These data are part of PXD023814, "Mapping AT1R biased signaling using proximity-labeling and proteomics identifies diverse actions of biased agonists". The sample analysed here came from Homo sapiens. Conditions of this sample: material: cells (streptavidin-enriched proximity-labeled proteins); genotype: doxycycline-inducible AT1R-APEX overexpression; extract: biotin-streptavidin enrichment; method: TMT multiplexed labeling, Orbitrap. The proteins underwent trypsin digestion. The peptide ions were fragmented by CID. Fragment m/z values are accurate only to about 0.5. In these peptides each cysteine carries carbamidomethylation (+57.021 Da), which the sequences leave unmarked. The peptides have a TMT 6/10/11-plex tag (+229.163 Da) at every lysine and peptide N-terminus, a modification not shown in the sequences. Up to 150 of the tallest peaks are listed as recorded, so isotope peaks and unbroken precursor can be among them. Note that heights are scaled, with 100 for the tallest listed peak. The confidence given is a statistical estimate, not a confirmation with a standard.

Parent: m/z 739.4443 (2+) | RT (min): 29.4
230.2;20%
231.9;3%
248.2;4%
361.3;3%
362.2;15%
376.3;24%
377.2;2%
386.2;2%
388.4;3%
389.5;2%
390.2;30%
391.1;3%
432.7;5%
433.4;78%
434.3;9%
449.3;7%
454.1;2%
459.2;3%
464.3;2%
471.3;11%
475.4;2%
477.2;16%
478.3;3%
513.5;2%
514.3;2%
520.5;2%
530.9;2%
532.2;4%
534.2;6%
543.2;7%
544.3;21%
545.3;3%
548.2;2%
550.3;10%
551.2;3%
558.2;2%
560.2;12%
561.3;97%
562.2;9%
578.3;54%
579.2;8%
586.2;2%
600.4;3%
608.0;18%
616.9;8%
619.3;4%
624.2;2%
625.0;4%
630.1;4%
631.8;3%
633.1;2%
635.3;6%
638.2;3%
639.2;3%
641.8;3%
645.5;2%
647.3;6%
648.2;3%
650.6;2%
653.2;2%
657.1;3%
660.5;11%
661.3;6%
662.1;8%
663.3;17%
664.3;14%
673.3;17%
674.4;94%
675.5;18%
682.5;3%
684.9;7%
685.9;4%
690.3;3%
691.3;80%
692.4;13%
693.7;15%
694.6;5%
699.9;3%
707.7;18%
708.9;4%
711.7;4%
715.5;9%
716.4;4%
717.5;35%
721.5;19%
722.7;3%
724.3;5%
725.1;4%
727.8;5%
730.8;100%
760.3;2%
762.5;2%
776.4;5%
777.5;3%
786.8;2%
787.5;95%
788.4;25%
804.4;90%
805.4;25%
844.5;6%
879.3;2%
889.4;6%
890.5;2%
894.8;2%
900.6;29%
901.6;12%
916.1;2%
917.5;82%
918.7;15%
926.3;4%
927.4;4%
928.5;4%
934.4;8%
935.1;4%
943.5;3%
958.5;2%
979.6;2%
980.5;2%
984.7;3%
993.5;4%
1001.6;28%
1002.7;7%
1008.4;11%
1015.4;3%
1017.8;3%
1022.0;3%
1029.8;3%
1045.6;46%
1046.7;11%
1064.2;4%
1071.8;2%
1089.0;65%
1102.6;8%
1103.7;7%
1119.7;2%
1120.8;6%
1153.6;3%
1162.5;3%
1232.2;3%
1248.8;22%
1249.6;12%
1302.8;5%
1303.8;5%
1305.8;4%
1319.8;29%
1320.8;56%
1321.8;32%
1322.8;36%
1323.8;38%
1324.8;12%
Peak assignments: 362.2 a1; 376.3 y1; 377.2 y1 iso1; 390.2 b1; 391.1 b1 iso1; 433.4 y2; 434.3 y2 iso1; 449.3 a2; 459.2 b2-H2O; 477.2 b2; 478.3 b2 iso1; 544.3 y3-NH3; 545.3 y3-NH3 iso1; 550.3 a3; 560.2 b3-H2O; 561.3 y3; 562.2 y3 iso1; 578.3 b3; 579.2 b3 iso1; 673.3 b4-H2O; 674.4 y4; 675.5 y4 iso1; 691.3 b4; 692.4 b4 iso1; 730.8 prec-H2O^2; 787.5 y5; 788.4 y5 iso1; 804.4 b5; 805.4 b5 iso1; 900.6 y6; 901.6 y6 iso1; 917.5 b6; 918.7 b6 iso1; 1001.6 y7; 1002.7 y7 iso1; 1045.6 b7; 1046.7 b7 iso1; 1102.6 b8; 1103.7 b8 iso1
Rank 1: CSTILLQGK
Chance of being right: 99%
PTMs: only the fixed ones
Formula: C59[13C]8H118N14[15N]2O18S
Calculated monoisotopic mass: 1476.8740 Da
Mass error: +0.0 ppm
Explained intensity: 60%
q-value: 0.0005
Order not shown by the fragments: none